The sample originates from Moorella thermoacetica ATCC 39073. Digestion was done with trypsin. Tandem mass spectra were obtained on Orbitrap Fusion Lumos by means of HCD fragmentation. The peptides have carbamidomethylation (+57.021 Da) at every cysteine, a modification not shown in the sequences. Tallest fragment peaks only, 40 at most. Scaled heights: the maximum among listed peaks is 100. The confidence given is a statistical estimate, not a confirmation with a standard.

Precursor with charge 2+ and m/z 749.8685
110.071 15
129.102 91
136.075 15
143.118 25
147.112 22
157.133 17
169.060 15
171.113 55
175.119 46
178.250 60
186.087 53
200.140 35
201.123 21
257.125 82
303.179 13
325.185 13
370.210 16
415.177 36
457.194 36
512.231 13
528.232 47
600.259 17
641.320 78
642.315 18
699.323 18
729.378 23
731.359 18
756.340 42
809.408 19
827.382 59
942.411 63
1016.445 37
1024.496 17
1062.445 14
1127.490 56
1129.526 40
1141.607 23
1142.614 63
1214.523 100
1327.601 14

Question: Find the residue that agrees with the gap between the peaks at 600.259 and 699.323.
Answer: The match is valine (V): gap 99.064, residue mass 99.068.

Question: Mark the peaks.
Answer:
mz,ion
415.177,y3
600.259,y5
699.323,y6
1016.445,y9
1129.526,y10
186.087,b2
257.125,b3
370.210,b4
169.060,b2-NH3
110.071,immonium H

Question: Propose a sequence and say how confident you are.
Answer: GQAIITTDVGQHQM [0.99]

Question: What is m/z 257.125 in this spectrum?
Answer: m/z 257.125 is due to b3, that is, the first 3 residues (GQA), charge 1+.

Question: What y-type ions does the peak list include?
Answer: y3, y5, y6, y9 and y10.

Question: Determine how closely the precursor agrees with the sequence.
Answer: From the calculated m/z, 749.8696, an error of -1.4 ppm follows.

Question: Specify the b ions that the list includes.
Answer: b2, b3 and b4.